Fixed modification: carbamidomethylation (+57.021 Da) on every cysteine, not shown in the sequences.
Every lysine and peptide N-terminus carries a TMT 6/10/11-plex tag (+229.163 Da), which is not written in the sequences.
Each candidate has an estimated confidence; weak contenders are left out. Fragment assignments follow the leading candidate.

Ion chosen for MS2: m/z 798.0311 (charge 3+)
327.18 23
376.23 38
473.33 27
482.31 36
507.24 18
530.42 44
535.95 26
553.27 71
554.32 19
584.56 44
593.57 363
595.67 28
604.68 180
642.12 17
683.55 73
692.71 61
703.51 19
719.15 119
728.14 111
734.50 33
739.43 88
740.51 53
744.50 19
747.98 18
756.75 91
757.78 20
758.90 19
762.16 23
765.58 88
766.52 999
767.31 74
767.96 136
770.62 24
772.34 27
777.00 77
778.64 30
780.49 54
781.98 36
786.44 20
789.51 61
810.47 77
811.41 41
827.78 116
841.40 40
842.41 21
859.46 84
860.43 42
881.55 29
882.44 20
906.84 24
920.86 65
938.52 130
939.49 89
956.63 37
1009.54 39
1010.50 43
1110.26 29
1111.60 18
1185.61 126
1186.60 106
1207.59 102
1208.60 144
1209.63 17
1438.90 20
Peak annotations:
* 482.31 = y3
* 535.95 = b9++
* 553.27 = y4
* 554.32 = y4 iso1
* 593.57 = b10++
* 604.68 = y11++
* 719.15 = y14++ or b13-H2O++
* 728.14 = b13++
* 739.43 = y5
* 740.51 = y5 iso1
* 756.75 = b14++
* 772.34 = b5
* 810.47 = y6
* 811.41 = y6 iso1
* 827.78 = b16++
* 841.40 = b6-H2O
* 842.41 = b6-H2O iso1
* 859.46 = b6
* 860.43 = b6 iso1
* 881.55 = y7
* 882.44 = y7 iso1
* 938.52 = y8
* 939.49 = y8 iso1
* 1009.54 = y9
* 1185.61 = b10
* 1186.60 = b10 iso1
* 1207.59 = y11
Best hit: AHSSCSPGGDPTAGAAWACFR
Est. probability: 0.99
Lower-ranked matches: none
Elemental formula: C98[13C]4H151N30[15N]O32S2; Calculated monoisotopic mass: 2391.0687 Da; Precursor mass error: +1.1 ppm; Cleavages seen: 11 of 20; Species: Homo sapiens; Precursor neutral mass: 2391.071 Da; Termini: one end was not made by the enzyme

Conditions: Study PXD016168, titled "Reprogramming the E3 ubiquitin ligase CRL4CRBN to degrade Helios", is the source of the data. Sample from Homo sapiens. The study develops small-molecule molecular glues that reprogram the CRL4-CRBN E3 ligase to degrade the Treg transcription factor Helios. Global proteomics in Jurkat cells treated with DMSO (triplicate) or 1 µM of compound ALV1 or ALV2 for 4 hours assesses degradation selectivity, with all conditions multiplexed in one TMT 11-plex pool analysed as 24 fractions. The sample: run type: fraction series; strain: Jurkat; material: cells; health: T-cell acute lymphoblastic leukemia cell line; time: 4 hours; tmt channels: vehicle (DMSO) x3, ALV1 1 µM, ALV2 1 µM; fraction: 24. The protease used was trypsin. These are CID spectra acquired on Orbitrap Fusion Lumos. The fragment scans are low resolution (about ±0.5 m/z).